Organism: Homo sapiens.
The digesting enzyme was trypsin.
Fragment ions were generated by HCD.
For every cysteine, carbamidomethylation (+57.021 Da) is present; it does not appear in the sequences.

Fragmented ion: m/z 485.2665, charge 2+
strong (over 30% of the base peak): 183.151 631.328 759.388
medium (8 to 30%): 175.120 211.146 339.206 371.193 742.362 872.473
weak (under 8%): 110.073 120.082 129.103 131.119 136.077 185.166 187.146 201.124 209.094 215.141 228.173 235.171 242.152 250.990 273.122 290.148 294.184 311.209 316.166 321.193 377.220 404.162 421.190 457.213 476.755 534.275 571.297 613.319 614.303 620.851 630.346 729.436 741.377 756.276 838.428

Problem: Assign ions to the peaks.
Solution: y1 at 175.120 | a2 at 183.151 | b2 at 211.146 | int. LQ at 242.152 | y2-NH3 at 273.122 | y2 at 290.148 | a3 at 311.209 | y5^2+ at 316.166 | b3-H2O at 321.193 | b3 at 339.206 | y3-NH3 at 404.162 | y3 at 421.190 | int. PLMN(deam) at 457.213 | precursor-NH3^2+ at 476.755 | y4 at 534.275 | y5-NH3 at 614.303 | y5 at 631.328 | y6-NH3 at 742.362 | y6 at 759.388 | y7 at 872.473

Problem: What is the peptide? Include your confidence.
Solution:
1) PLQPLMN(deam)R	high

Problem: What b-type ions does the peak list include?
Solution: b2 and b3.

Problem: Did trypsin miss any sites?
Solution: Zero.

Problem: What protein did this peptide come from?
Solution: Carbonic anhydrase 5B, mitochondrial (CA5B, Q9Y2D0), residues 283 to 290; it is shared, with other genes numbering 1.

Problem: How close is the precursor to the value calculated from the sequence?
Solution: m/z calculated: 485.2629. Resulting error: +7.3 ppm.